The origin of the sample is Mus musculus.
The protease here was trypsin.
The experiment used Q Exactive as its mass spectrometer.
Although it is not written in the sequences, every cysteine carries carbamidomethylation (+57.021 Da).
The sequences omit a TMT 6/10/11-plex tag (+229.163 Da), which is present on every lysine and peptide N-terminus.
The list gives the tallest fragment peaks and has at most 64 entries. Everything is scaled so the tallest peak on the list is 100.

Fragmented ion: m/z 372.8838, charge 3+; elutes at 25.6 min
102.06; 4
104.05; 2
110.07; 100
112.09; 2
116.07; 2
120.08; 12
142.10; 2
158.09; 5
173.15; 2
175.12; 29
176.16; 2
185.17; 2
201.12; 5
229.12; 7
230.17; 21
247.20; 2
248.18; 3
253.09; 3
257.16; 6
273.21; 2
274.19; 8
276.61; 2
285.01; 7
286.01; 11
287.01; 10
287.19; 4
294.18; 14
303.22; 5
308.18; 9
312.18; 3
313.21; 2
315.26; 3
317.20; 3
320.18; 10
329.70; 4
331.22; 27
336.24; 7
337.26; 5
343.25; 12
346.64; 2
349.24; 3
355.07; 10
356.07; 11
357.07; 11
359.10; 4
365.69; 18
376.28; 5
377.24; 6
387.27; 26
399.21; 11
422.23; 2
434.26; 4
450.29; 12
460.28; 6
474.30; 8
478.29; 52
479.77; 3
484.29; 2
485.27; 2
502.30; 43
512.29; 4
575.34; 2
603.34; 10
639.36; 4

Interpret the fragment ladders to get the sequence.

The precursor m/z of 372.8838 at charge 3+ translates to a neutral mass of 1115.630 Da.

y series | from C-terminus | start H2O + H+ (19.018):
y1 175.12: +156.10 = R
y2 274.19: +99.07 = V
y3 387.27: +113.08 = L/I
y4 502.30: +115.03 = D
y5 639.36: +137.06 = H
The last y ion falls 477.28 short of MH+, which corresponds to maybe F + T, after taking off the terminal +229.16; order not shown

In the b series, reading runs from the N-terminus and begins at a proton (1.007):
b1 331.22: +330.21 = T with the terminal +229.16
b2 478.29: +147.07 = F

The peptide matched here is TFHDLVR; its mass is calculated as 1115.629 Da. The mass differences alone cannot distinguish L from I.

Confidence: 99%
Fragment annotation: Imm-H (110.07); Imm-R-17 (112.09); Imm-F (120.08); y1-17 (158.09); y1 (175.12); int. DL-28 (201.12); int. DL (229.12); cleaved tag (230.17); int. HD (253.09); y2-17 (257.16); y2 (274.19); a1 (303.22); b3(2+) (308.18); y5(2+) (320.18); b1 (331.22); b4(2+) (365.69); y3 (387.27); b5(2+) (422.23); a2 (450.29); b2-18 (460.28); b2 (478.29); y4-18 (484.29); y4-17 (485.27); y4 (502.30); y5 (639.36)